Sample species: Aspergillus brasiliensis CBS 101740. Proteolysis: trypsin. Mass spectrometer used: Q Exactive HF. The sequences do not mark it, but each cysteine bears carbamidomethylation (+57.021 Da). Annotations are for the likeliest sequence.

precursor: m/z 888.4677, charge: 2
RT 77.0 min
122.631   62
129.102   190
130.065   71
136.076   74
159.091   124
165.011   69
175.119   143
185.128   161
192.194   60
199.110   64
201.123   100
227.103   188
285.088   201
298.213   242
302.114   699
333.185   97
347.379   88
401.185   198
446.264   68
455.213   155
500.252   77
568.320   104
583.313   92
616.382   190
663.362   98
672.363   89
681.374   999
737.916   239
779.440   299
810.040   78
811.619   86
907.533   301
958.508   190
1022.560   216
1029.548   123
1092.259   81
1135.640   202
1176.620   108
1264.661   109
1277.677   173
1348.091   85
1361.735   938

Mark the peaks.
y1 +R at 175.119, y3 +SA at 333.185, y4 +I at 446.264, y6 +GI at 616.382, y7 +Y at 779.440, y8 +K at 907.533, y9 +D at 1022.560, y10 +L at 1135.640, y10++ at 568.320, y12 +PE at 1361.735, y12++ at 681.374, y13++ +I at 737.916, b2 +WD at 302.114, y12-H2O++ at 672.363, int. IS at 201.123, int. PE at 227.103, int. DIPE at 455.213, imm. Y at 136.076, imm. W at 159.091

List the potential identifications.
WDIPELDKYGIISAR - secure, 99%

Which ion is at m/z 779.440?
That peak, m/z 779.440, is y7: the last 7 residues (YGIISAR), charge 1+.

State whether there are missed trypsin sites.
1 skipped, after K8.